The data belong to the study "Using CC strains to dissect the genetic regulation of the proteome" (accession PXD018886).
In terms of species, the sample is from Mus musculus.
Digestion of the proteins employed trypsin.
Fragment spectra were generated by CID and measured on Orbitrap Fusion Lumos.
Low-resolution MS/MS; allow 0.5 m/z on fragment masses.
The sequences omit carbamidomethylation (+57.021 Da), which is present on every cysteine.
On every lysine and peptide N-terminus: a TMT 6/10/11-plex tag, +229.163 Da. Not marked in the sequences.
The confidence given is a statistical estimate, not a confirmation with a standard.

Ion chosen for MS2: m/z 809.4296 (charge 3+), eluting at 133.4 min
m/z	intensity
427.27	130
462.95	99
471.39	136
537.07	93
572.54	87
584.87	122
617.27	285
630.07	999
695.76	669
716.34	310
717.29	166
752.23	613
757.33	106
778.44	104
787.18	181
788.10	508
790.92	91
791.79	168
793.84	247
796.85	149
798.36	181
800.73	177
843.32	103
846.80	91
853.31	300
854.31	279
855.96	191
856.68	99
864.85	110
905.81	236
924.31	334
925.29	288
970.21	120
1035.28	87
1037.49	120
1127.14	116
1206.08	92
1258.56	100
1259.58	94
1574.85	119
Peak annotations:
b9++	630.07
b10++	695.76
b11++	752.23
y8	924.31
y6	716.34
y7	853.31
y5	617.27
b14++	905.81
b13++	855.96
b12++	787.18
y6 13C	717.29
b6++ or a2	471.39
y7++	427.27
y10++	584.87
b15++	970.21
y9	1037.49
b4	757.33
b12-H2O++	778.44
b9	1258.56
y8++	462.95
b9 13C	1259.58
b7++	537.07
b13-H2O++	846.80
y14-H2O++	790.92
b8++	572.54
Interpretation: RLEEALMADMLAHVEELAR [firm]
Calculated monoisotopic mass: 2425.2660 Da
Share of listed intensity explained: 68%
Backbone bonds with an ion: 10 of 18
Source protein: Methyl-CpG-binding domain protein 3 (Mbd3, Q9Z2D8)
Protein positions: 238-256
Observed mass: 2425.267 Da
Order not shown by the fragments: R1-E4, A5-M7, E16-R19